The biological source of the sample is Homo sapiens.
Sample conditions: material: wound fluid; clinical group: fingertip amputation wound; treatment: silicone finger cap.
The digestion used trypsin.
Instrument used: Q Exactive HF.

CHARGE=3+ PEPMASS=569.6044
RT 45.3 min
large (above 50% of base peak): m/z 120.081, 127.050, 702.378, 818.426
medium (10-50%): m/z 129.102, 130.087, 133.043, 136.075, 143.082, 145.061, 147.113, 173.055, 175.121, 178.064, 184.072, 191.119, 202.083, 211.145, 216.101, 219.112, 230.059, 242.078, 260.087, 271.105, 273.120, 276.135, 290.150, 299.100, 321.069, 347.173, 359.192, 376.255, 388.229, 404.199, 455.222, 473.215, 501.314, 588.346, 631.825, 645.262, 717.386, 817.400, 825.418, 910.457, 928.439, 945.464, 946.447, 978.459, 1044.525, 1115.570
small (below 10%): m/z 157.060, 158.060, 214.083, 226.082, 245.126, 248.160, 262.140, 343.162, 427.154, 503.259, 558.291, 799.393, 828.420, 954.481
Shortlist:
1) GDSGGAFAVQDPNDKTK	secure, 99%
Mods: none; Monoisotopic mass: 1705.7907 Da; Bonds covered: 11 of 16; Protein match: Complement C1s subcomponent (C1S, P09871); Observed mass: 1705.791 Da; Stretches of unproven order: G1-D2, G4-A6, P12-D14
Fragment assignments: 147.113 -> y1; 248.160 -> y2; 376.255 -> y3; 702.378 -> y6; 817.400 -> y7; 945.464 -> y8; 1044.525 -> y9; 1115.570 -> y10; 558.291 -> y10^2+; 631.825 -> y11^2+; 173.055 -> b2; 260.087 -> b3; 129.102 -> y1-H2O; 130.087 -> y1-NH3; 799.393 -> y7-H2O; 928.439 -> y8-NH3; 242.078 -> b3-H2O; 299.100 -> b4-H2O; 427.154 -> b6-H2O; 645.262 -> b8-H2O; 145.061 -> a2; 184.072 -> SGG-H2O internal; 191.119 -> AF-CO internal; 202.083 -> SGG internal; 219.112 -> AF internal; 273.120 -> SGGA internal; 276.135 -> GAF internal; 290.150 -> AFA internal; 343.162 -> VQD internal; 347.173 -> GAFA internal; 455.222 -> PNDK internal; 120.081 -> immonium F
Probably co-isolated: C(+57.02)C(+57.02)TESLVNR, 2+, precursor 569.75. Ions: 175.121 -> y1; 321.069 -> b2; 388.229 -> y3; 501.314 -> y4; 588.346 -> y5; 717.386 -> y6